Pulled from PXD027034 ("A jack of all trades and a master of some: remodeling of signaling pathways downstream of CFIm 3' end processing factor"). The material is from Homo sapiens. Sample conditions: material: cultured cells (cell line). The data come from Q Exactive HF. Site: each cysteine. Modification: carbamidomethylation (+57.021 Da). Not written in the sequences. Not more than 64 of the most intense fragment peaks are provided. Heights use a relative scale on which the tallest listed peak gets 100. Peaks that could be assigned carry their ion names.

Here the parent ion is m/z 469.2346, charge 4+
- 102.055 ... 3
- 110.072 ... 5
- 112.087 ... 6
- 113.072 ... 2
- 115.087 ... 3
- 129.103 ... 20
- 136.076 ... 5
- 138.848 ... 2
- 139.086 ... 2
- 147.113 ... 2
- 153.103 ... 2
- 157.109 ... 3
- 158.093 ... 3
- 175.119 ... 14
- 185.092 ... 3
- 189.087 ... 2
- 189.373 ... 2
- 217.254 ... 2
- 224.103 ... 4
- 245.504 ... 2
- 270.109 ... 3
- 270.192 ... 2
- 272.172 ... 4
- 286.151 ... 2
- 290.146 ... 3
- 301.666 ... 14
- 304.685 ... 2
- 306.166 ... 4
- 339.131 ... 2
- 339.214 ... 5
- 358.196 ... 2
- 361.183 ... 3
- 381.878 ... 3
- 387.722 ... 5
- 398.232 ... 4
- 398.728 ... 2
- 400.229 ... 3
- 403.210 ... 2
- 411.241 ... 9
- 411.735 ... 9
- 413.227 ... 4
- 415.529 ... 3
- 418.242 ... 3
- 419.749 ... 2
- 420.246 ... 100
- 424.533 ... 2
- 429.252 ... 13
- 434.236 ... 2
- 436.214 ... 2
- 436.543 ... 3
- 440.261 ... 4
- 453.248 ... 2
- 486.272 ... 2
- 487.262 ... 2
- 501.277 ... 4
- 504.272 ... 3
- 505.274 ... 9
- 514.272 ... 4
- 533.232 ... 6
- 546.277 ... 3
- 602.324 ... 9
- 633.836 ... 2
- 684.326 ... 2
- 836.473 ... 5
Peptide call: unassigned